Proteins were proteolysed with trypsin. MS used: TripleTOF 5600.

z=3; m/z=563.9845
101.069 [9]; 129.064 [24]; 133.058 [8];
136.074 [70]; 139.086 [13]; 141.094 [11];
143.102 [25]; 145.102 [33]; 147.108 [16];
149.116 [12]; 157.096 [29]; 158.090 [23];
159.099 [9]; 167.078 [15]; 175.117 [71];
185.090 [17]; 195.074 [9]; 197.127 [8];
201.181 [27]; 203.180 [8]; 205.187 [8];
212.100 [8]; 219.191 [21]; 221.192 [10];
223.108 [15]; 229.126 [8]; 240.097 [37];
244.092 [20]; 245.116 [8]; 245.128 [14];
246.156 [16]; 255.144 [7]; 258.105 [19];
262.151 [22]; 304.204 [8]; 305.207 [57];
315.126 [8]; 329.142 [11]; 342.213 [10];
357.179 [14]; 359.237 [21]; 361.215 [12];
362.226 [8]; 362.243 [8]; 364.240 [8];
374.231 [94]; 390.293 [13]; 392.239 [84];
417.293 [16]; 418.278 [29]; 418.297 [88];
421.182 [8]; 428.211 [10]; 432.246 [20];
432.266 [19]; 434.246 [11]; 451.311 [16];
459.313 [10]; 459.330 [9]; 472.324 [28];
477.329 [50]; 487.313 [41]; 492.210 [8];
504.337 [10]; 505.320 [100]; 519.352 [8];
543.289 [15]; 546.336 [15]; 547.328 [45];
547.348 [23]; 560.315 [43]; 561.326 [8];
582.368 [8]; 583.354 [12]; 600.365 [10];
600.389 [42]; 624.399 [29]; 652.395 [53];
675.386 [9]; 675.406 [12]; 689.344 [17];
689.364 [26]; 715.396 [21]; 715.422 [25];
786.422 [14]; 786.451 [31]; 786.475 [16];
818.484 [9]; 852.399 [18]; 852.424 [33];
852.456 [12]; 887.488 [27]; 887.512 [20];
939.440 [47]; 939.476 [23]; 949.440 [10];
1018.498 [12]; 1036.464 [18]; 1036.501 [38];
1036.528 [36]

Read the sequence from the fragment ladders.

Precursor: m/z 563.9845; charge: 3+; neutral mass: 1688.932 Da.

y ladder (C-terminus first), start = water + proton (19.018):
y1 175.117: +156.099 = R
y2 246.156: +71.039 = A
y3 359.237: +113.081 = L/I
y4 472.324: +113.087 = L/I
y5 600.389: +128.065 = Q
y6 715.422: +115.033 = D
y7 786.451: +71.029 = A
y8 887.488: +101.037 = T
Interval from the last y ion to the full peptide (MH+): 802.45 = unidentified residues

b series read N-terminus first; origin at a proton (1.007):
b1 418.297: +417.290 = L/I with the terminal +304.21
b2 547.348: +129.051 = E
b3 675.406: +128.058 = Q

Joining the ladders at b 675.406 and y 887.488: 128.05 = Q

The peptide that matches is (itraq8)-IEQQTADQLLAR, with a calculated mass of 1688.936 Da. The mass differences alone cannot distinguish L from I.

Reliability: confident, 99%
Annotated peaks: 418.297 -> b1, 175.117 -> y1, 600.389 -> y5, 786.451 -> y7, 472.324 -> y4, 887.488 -> y8, 715.422 -> y6, 158.090 -> y1-NH3, 547.348 -> b2, 359.237 -> y3, 246.156 -> y2, 786.422 -> b4-NH3, 357.179 -> int. DQL, 675.406 -> b3, 583.354 -> y5-NH3, 428.211 -> int. ADQL, 342.213 -> y3-NH3, 229.126 -> y2-NH3, 519.352 -> a2